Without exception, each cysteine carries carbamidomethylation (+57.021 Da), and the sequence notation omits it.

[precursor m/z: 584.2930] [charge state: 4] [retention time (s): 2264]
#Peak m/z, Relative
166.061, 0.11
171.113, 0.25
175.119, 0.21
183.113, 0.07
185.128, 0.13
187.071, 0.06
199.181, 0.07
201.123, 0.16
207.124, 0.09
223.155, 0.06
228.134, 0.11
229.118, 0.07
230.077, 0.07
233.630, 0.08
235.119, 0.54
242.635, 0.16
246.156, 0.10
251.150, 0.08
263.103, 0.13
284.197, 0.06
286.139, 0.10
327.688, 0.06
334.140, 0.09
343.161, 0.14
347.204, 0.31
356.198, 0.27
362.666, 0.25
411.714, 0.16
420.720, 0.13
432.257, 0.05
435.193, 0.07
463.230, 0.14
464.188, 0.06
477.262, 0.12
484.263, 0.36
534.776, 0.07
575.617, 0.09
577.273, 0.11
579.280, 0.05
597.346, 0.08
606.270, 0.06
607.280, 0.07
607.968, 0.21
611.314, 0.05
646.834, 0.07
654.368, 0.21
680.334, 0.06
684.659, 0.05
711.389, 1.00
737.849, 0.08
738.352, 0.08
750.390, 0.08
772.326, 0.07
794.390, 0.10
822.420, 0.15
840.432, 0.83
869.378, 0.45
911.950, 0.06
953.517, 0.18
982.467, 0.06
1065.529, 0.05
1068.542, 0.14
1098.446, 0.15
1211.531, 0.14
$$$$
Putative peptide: GLINDPHLDGSFDIEGGLHTAR
Conf.: 99%
Not ruled out: n/a
Mods: none
Mass error: +1.2 ppm
Intensity explained: 76%
Backbone bonds with an ion: 17 of 21
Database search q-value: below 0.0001
Precursor neutral mass: 2333.143 Da
Stretches of unproven order: G1-L2, N4-D5, G10-F12
Fragment assignments:
m/z 711.389: y7
m/z 840.432: y8
m/z 235.119: internal-PH
m/z 484.263: y4
m/z 347.204: y3
m/z 356.198: y7^2+
m/z 171.113: b2
m/z 175.119: y1
m/z 607.968: y17^3+
m/z 654.368: y6
m/z 953.517: y9
m/z 242.635: y4^2+
m/z 411.714: y8-18^2+
m/z 201.123: internal-LD-28
m/z 822.420: y8-18
m/z 463.230: internal-DPHL
m/z 343.161: internal-IND
m/z 1068.542: y10
m/z 420.720: y8^2+
m/z 263.103: internal-FD
m/z 477.262: y9^2+
m/z 228.134: internal-IN
m/z 286.139: internal-LDG
m/z 246.156: y2
m/z 794.390: y15^2+
m/z 575.617: y16^3+
m/z 207.124: internal-PH-28
m/z 738.352: y14^2+ iso1
m/z 737.849: y14^2+
m/z 251.150: internal-HL
m/z 233.630: y4-18^2+
m/z 597.346: y5
m/z 607.280: internal-PHLDGS
m/z 230.077: internal-ND
m/z 534.776: y10^2+
m/z 229.118: internal-LD
m/z 223.155: internal-HL-28
m/z 327.688: y6^2+
m/z 464.188: internal-NDPH
m/z 284.197: b3
m/z 680.334: y13^2+
m/z 187.071: internal-EG

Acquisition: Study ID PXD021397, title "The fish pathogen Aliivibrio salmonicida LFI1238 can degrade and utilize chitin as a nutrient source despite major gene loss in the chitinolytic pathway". Taxonomy: Aliivibrio salmonicida LFI1238. Experimental condition: strain: LFI1238; medium: minimal medium with 1% beta-chitin as sole carbon source; time: mid-exponential phase. The digestion used trypsin. Instrument = Q Exactive; fragmentation = HCD.